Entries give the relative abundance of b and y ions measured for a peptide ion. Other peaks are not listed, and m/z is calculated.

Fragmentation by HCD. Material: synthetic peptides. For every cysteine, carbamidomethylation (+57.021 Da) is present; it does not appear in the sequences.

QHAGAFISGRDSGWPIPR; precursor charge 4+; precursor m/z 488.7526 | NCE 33
175.119 15 y1
241.658 24 y4²⁺
266.125 8 b2
272.172 55 y2
337.162 6 b3
385.256 12 y3
465.220 10 b5
482.309 100 y4
570.799 8 y10²⁺
612.289 28 b6
614.315 61 y11²⁺
642.808 5 b13²⁺
670.857 13 y12²⁺
735.847 2 b14²⁺
744.391 2 y13²⁺
779.910 2 y14²⁺
812.441 3 y7
927.468 2 y8

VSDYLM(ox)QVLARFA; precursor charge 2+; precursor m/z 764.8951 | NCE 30
187.108 18 b2
237.123 12 y2
302.135 56 b3
393.224 61 y3
464.262 89 y4
465.198 20 b4
476.258 10 y8²⁺
532.800 7 y9²⁺
577.346 100 y5
578.282 9 b5
614.331 5 y10²⁺
646.837 12 b11²⁺
676.414 47 y6
725.317 7 b6
804.473 64 y7
853.376 14 b7
951.508 69 y8
1064.592 31 y9
1227.655 8 y10
1292.667 3 b11
1342.682 9 y11
1429.714 6 y12

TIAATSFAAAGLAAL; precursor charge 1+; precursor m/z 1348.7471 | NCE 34
132.102 4 y1
203.139 7 y2
215.139 57 b2
274.176 8 y3
286.176 85 b3
357.213 100 b4
458.261 35 b5
545.293 31 b6
692.361 28 b7
763.398 42 b8
834.436 31 b9
905.473 14 b10
962.494 20 b11

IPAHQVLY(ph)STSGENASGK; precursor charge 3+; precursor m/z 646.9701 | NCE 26
147.113 8 y1
204.134 8 y2
211.144 3 b2
291.166 9 y3
323.687 11 b6²⁺
362.203 3 y4
375.175 5 y8²⁺
380.229 10 b7²⁺
425.699 11 y9²⁺
476.246 9 y5
501.744 53 b8²⁺
545.260 11 b9²⁺
605.289 11 y6
662.310 69 y7
732.332 3 b13²⁺
749.342 100 y8
759.451 40 b7
829.365 3 y15²⁺
850.390 27 y9
864.883 4 y16²⁺
913.409 32 y17²⁺
937.422 38 y10
1002.481 22 b8
1089.513 9 b9
1180.452 17 y11

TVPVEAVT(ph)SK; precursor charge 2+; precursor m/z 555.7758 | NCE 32
147.113 85 y1
201.123 69 b2
234.145 28 y2
455.718 91 y8²⁺
585.264 18 y5
714.307 40 y6
910.428 100 y8

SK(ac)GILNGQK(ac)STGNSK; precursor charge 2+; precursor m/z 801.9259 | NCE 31
147.113 2 y1
234.145 8 y2
258.145 70 b2
315.166 100 b3
348.188 7 y3
405.209 18 y4
428.250 33 b4
506.257 21 y5
541.334 7 b5
593.289 47 y6
655.377 2 b6
673.357 2 y13²⁺
758.410 2 y14²⁺
763.394 32 y7
891.453 8 y8
948.474 49 y9
1062.517 72 y10
1175.601 79 y11
1288.686 7 y12
1345.707 49 y13